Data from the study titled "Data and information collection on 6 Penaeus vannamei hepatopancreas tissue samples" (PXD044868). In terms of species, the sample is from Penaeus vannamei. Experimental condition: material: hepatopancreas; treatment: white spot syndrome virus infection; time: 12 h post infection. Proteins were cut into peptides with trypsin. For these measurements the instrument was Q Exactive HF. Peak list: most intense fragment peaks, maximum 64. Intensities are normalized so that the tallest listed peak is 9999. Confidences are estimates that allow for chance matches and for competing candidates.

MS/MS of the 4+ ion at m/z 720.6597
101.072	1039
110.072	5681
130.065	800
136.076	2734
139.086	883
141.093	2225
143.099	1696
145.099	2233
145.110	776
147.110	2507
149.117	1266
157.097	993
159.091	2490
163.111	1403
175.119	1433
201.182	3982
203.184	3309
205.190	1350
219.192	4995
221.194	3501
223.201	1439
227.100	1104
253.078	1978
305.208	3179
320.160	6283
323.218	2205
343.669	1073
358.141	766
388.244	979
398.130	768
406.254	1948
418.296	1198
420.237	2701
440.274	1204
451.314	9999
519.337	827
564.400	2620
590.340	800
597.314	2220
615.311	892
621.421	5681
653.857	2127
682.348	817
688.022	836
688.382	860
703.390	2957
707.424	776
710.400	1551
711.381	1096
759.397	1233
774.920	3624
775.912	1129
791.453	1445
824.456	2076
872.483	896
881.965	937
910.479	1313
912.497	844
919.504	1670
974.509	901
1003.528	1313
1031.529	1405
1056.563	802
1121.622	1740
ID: [iTRAQ8plex]-N[Deamidated]GLLTDHHLLEVNGQNVVGLK[iTRAQ8plex]
Confidence: firm, 99%
Chemical formula: C113[13C]14H211N35[15N]2O38
Monoisotopic mass: 2878.6126 Da
Error: -1.0 ppm
Intensity explained: 34%
Backbone bonds with an ion: 12 of 20
Measured neutral mass: 2878.610 Da
Residues the ladder does not order: G2-L3, L4-D6, N13-V18
Annotated peaks: y1 = 451.314, y2 = 564.400, y3 = 621.421, b1 = 420.237, b3 = 590.340, b6 = 919.504, b7 = 1056.563, b8^2 = 597.314, b9^2 = 653.857, b10^2 = 710.400, b11^2 = 774.920, b12^2 = 824.456, b13-H2O^2 = 872.483, Q immonium = 101.072, H immonium = 110.072